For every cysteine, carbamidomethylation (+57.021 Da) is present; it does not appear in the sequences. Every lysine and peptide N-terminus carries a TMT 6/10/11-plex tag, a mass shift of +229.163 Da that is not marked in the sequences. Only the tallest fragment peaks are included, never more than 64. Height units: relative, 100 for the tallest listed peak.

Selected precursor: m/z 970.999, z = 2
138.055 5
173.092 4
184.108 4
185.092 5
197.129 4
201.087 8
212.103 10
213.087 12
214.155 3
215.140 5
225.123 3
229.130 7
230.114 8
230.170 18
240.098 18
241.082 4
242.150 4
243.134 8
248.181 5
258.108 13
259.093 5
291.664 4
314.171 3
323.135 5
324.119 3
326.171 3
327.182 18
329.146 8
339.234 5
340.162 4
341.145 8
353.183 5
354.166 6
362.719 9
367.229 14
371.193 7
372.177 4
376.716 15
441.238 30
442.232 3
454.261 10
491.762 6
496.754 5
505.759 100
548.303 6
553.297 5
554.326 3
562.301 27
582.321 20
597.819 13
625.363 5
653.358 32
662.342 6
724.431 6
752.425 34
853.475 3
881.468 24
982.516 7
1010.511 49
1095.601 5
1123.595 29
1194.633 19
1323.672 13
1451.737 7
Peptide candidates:
- HSQAVEELAEQLEQT, probability 90%
Calculated monoisotopic mass: 1939.9690 Da | Backbone bonds with an ion: 11 of 14 | Protein match: Myosin-9 (MYH9, P35579) | Organism: Homo sapiens | Precursor neutral mass: 1939.983 Da | Specificity: one end was not made by the enzyme
Peak assignments:
int AE-CO: 173.092
int AE: 201.087
int QL-CO: 214.155
int EL-CO: 215.140
int EL-H2O: 225.123
y2-H2O: 230.114
intact tag: 230.170
int EQ-H2O: 240.098
int EE-H2O: 241.082
int QL: 242.150
int EL: 243.134
int EQ: 258.108
int EE: 259.093
int ELA: 314.171
int AEQ: 329.146
a1: 339.234
int EQL-H2O: 353.183
int EEL-H2O: 354.166
b1: 367.229
int EQL: 371.193
int EEL: 372.177
int LAEQ: 442.232
b2: 454.261
b7-H2O++: 496.754
b7++: 505.759
b8-H2O++: 553.297
a3: 554.326
b8++: 562.301
b3: 582.321
b9++: 597.819
a4: 625.363
b4: 653.358
b10++: 662.342
a5: 724.431
b5: 752.425
a6: 853.475
b6: 881.468
a7: 982.516
b7: 1010.511
a8: 1095.601
b8: 1123.595
b9: 1194.633
b10: 1323.672
b11: 1451.737

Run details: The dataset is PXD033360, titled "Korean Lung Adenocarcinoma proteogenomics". organism=Homo sapiens. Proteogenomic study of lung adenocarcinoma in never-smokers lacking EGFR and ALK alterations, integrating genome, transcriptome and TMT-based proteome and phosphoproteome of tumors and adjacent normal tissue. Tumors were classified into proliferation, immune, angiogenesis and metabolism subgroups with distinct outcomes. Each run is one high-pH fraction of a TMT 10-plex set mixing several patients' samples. Sample conditions: material: lung tissue; clinical group: never-smoker lung adenocarcinoma without EGFR or ALK alteration; extract: tryptic peptides, high-pH reversed-phase fraction, global proteome; fraction: 21. The proteins underwent trypsin digestion. Instrument: Q Exactive, HCD.